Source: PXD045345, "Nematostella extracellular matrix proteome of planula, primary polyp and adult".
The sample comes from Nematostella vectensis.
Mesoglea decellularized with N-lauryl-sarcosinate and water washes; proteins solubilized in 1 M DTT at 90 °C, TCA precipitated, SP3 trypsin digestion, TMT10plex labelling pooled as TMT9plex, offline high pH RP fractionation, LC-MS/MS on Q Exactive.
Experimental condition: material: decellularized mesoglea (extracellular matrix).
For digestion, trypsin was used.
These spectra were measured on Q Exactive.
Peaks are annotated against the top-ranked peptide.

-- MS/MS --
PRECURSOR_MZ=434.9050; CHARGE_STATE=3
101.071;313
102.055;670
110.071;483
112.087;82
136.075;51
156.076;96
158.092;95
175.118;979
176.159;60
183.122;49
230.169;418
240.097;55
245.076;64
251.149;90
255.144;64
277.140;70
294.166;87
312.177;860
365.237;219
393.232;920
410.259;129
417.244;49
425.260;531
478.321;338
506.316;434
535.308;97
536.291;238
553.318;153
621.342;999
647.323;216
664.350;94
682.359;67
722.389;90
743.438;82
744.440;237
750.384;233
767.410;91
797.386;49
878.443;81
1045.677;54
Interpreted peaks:
mz,ion
175.118,y_1
312.177,y_2
425.260,y_3
553.318,y_4
682.359,y_5
797.386,y_6
393.232,b_1
506.316,b_2
621.342,b_3
750.384,b_4
878.443,b_5
158.092,y_1-NH3
294.166,y_2-H2O
535.308,y_4-H2O
536.291,y_4-NH3
664.350,y_5-H2O
365.237,a_1
478.321,a_2
722.389,a_4
245.076,int(DE)
251.149,int(LH)
101.071,Imm-Q
102.055,Imm-E
110.071,Imm-H
112.087,Imm-R-NH3
136.075,Imm-Y
230.169,tag ion
Possible sequences: {"[+229.1629]-YIDEQLHR": "99%"}
Formula: C55[13C]4H92N15[15N]O17 | Theoretical neutral mass: 1301.6931 Da | Mass error: +0.1 ppm | Matched intensity: 87% | Cleavages seen: 7 of 7 | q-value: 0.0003